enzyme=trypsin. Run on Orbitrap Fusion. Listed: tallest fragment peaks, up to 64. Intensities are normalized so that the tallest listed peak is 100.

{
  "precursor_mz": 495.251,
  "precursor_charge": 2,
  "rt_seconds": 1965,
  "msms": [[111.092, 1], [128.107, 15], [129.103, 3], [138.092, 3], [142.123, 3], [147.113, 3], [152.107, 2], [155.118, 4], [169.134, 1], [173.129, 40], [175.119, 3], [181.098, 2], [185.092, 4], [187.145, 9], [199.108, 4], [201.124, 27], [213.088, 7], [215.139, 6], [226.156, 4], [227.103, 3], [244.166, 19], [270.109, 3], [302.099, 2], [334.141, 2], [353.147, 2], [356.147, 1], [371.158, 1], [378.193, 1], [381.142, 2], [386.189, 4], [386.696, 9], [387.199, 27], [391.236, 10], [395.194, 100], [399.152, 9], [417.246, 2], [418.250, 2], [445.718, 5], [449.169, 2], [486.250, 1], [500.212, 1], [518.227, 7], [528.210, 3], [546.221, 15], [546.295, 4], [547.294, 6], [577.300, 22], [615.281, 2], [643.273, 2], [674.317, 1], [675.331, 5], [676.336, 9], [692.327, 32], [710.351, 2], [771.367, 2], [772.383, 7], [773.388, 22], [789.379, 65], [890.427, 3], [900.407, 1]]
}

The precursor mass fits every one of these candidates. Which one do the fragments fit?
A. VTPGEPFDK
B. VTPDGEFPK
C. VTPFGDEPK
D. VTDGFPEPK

VTPDGEFPK, option B.

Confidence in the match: 99%
Peak labels: 129.103 y1-H2O; 147.113 y1; 173.129 a2; 181.098 TP-H2O internal; 185.092 PD-CO internal; 199.108 TP internal; 201.124 b2; 213.088 PD internal; 226.156 y2-H2O; 244.166 y2; 270.109 PDG internal; 302.099 DGE internal; 334.141 GEF internal; 371.158 TPDG internal; 386.189 y7-H2O^2; 391.236 y3; 395.194 y7^2; 399.152 PDGE internal; 445.718 y8^2; 449.169 DGEF internal; 486.250 prec-H2O^2; 546.221 PDGEF internal; 577.300 y5; 643.273 PDGEFP internal; 674.317 y6-H2O; 692.327 y6; 771.367 y7-H2O; 789.379 y7; 890.427 y8
Apparently also in the isolation window: LTPEEIER (2+), giving 175.119 y1; 215.139 b2; 417.246 y3; 546.295 y4; 675.331 y5; 772.383 y6